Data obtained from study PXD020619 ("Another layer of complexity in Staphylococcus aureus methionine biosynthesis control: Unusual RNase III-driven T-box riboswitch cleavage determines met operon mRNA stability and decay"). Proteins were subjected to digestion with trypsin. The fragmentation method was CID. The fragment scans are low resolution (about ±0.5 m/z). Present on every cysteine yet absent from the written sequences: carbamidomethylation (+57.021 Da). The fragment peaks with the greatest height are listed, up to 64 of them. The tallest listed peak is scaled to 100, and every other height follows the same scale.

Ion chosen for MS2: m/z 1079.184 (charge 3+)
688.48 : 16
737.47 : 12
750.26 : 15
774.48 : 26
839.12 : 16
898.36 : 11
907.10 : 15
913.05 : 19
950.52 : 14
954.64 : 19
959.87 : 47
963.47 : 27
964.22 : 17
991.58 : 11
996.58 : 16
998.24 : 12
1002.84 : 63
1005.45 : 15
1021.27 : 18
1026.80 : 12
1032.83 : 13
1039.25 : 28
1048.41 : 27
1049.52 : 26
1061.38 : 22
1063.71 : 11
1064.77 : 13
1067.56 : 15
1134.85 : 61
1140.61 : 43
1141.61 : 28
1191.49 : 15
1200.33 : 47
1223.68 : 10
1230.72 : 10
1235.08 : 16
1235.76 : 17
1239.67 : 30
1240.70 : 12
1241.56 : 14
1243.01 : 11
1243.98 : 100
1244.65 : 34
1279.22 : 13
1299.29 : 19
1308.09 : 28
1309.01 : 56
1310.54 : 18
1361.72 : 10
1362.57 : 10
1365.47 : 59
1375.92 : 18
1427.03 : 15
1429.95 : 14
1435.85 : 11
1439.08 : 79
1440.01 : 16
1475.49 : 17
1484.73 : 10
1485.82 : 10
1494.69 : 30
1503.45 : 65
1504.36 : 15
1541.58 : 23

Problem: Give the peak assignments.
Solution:
688.48	y12^2
750.26	b6
774.48	y14^2
839.12	y15^2
907.10	y16^2
959.87	y25^3
963.47	y17^2
1002.84	y26^3
1021.27	y18^2
1048.41	b18^2
1134.85	y20^2
1140.61	y10
1141.61	y10+i
1200.33	y21^2
1239.67	y11
1240.70	y11+i
1241.56	b22^2
1243.98	y22^2
1308.09	y23^2
1310.54	b11
1365.47	y24^2
1375.92	y12
1439.08	y25^2
1503.45	y26^2

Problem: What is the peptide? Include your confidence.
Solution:
  TEEFNESMINDIK(+8)EGDK(+8)VTGEVQQVEDK(+8) (99%)

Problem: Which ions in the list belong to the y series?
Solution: y10, y11, y12, y14, y15, y16, y17, y18, y20, y21, y22, y23, y24, y25 and y26.

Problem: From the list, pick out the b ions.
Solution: b6, b11, b18 and b22.